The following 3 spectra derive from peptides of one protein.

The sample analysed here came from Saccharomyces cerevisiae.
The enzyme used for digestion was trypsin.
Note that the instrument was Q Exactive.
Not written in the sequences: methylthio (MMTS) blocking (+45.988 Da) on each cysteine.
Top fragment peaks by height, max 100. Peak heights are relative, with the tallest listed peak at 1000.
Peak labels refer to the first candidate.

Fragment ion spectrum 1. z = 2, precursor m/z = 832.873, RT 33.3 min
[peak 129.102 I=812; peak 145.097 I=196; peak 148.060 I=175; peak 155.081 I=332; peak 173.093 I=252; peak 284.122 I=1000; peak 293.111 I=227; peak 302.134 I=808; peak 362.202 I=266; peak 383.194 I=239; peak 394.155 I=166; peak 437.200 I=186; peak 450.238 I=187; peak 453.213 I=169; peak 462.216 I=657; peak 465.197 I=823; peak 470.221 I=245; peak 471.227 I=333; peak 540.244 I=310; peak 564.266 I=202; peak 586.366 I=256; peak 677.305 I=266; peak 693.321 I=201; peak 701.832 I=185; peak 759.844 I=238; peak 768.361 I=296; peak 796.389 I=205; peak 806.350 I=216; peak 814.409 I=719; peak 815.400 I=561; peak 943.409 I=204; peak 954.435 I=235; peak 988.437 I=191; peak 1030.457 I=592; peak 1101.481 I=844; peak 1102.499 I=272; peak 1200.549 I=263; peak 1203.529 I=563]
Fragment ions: [(145.097, "a2"), (148.060, "y1"), (155.081, "b2-H2O"), (173.093, "b2"), (284.122, "b3-H2O"), (293.111, "int EY"), (302.134, "b3"), (437.200, "a4"), (462.216, "y4"), (465.197, "b4"), (564.266, "b5"), (677.305, "y6"), (693.321, "b13-NH3^2+"), (701.832, "b13^2+"), (806.350, "y7"), (943.409, "y8"), (988.437, "b9"), (1101.481, "y10"), (1200.549, "y11"), (1203.529, "b11")]
Hits:
#1 ATEYVASHESQKADE 0.99

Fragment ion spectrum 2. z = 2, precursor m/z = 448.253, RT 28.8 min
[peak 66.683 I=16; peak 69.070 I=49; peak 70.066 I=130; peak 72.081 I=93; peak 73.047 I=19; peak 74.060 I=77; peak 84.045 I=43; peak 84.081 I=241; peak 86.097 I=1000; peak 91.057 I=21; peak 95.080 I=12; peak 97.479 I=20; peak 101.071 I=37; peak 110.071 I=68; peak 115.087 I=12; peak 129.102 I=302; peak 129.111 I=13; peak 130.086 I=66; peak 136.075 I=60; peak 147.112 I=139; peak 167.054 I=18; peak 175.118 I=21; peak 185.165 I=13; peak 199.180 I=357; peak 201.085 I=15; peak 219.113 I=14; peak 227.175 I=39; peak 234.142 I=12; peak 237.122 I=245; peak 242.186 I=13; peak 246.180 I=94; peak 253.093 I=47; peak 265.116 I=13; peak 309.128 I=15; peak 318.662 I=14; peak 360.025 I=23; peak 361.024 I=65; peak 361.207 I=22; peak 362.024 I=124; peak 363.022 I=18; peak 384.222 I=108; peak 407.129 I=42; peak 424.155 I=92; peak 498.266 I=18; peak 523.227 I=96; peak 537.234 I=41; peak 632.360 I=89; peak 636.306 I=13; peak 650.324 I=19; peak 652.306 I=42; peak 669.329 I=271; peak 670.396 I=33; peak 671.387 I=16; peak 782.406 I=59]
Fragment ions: [(72.081, "immonium V"), (84.081, "immonium K-NH3"), (86.097, "immonium L/I"), (110.071, "immonium H"), (129.102, "y1-H2O"), (130.086, "y1-NH3"), (147.112, "y1"), (199.180, "a2"), (227.175, "b2"), (246.180, "y2"), (253.093, "int HD"), (309.128, "int GNH"), (361.207, "y3"), (424.155, "int GNHD"), (498.266, "y4"), (650.324, "b6"), (652.306, "y6-NH3"), (669.329, "y6"), (782.406, "y7")]
Hits:
#1 IIGNHDVK 0.99

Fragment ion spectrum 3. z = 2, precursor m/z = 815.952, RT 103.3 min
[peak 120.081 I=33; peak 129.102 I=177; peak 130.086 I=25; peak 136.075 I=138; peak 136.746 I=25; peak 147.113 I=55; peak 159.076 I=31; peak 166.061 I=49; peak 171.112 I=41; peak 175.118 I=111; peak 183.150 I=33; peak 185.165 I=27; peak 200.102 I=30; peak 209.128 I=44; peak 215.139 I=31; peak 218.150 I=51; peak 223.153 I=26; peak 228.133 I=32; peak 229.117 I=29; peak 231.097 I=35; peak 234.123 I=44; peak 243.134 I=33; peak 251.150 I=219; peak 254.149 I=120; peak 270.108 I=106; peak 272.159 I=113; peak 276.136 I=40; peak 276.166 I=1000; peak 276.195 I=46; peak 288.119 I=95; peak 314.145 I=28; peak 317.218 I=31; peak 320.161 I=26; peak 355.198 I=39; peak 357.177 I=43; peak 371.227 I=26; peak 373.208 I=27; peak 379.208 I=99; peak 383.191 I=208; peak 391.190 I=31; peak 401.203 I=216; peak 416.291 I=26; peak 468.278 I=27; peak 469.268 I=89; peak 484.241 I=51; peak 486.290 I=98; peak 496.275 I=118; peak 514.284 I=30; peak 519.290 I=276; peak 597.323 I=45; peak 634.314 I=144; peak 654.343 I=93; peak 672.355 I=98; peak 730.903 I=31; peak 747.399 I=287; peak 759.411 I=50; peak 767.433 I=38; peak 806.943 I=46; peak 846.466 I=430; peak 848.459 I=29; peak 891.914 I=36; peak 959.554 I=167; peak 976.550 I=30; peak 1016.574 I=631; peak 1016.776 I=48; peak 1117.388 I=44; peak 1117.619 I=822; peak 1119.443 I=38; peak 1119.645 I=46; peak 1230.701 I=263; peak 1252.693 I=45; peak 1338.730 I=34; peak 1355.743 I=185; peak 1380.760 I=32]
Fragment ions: [(159.076, "int GT"), (171.112, "b2"), (175.118, "y1"), (215.139, "int LT"), (229.117, "int ID"), (231.097, "int TE"), (243.134, "int EL"), (254.149, "b3-H2O"), (270.108, "int GTE-H2O"), (272.159, "b3"), (276.166, "y2"), (288.119, "int GTE"), (371.227, "int TGLV"), (373.208, "a4"), (383.191, "b4-H2O"), (391.190, "y3"), (401.203, "b4"), (486.290, "a5"), (496.275, "b5-H2O"), (514.284, "b5"), (519.290, "y4"), (597.323, "b6-H2O"), (634.314, "y5"), (654.343, "b7-H2O"), (672.355, "b7"), (730.903, "y13^2+"), (747.399, "y6"), (759.411, "y14^2+"), (767.433, "b8-H2O"), (806.943, "prec-H2O^2+"), (846.466, "y7"), (959.554, "y8"), (1016.574, "y9"), (1117.619, "y10"), (1230.701, "y11"), (1355.743, "b13")]
Hits:
#1 IGTELTGLVIDKDTR 0.99

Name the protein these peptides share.
rRNA biogenesis protein RRP5 (RRP5, Q05022).